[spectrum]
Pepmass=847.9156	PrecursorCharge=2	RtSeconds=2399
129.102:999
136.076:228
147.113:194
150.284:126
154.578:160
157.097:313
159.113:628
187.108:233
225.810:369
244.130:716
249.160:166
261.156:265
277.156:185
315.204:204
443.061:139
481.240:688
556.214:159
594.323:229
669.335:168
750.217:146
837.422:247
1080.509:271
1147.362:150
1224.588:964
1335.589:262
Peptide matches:
#1 SVGVQGSGWGWLGYNK [0.99]
Mods: none
Elemental formula: C78H111N21O22
Matched intensity: 73%
Bonds covered: 9 of 15
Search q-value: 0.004
Organism: Periplaneta americana
Residues whose order the peaks leave open: S1-V2, V4-Q5, G6-S7, G8-W9, G10-W11, G13-Y14
Ions assigned:
m/z 129.10: y1-H2O
m/z 136.08: Y immonium
m/z 147.11: y1
m/z 157.10: internal VG
m/z 159.11: a2
m/z 187.11: b2
m/z 244.13: b3
m/z 261.16: y2
m/z 481.24: y4
m/z 594.32: y5
m/z 837.42: y7
m/z 1080.51: y9
m/z 1224.59: y11

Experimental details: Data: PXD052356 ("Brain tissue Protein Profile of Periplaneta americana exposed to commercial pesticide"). Species of origin: Periplaneta americana. Conditions of this sample: material: brain tissue; treatment: commercial pesticide (Laxman Rekha). Digestion enzyme: trypsin. Instrument and fragmentation method: Q Exactive, HCD.